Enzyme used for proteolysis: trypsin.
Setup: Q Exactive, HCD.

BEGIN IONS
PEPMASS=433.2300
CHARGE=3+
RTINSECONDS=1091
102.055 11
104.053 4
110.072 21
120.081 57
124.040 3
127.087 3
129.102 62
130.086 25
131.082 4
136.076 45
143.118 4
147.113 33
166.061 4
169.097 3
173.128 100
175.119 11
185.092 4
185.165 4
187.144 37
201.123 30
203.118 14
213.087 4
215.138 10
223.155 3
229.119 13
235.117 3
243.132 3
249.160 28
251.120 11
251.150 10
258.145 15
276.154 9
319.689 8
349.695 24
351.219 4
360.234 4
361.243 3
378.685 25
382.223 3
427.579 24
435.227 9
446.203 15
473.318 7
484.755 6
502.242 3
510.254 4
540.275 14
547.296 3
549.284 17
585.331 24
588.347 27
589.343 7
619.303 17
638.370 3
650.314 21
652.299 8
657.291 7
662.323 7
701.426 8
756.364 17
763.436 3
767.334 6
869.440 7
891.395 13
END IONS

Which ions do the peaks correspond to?
mz,ion
102.06,immonium E
110.07,immonium H
129.10,y1-H2O
130.09,y1-NH3
147.11,y1
173.13,a2
201.12,b2
258.15,y2-H2O
276.15,y2
378.69,y7++
435.23,y8++
484.76,y9++
540.28,y10-H2O++
549.28,y10++
619.30,y6
756.36,y7
869.44,y8

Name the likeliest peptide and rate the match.
SLEVIHGANTEK [99%]

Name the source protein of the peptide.
Glutaredoxin 3 (PSYICH_LOCUS1721, A0A9P0CLJ3), residues 85 to 96.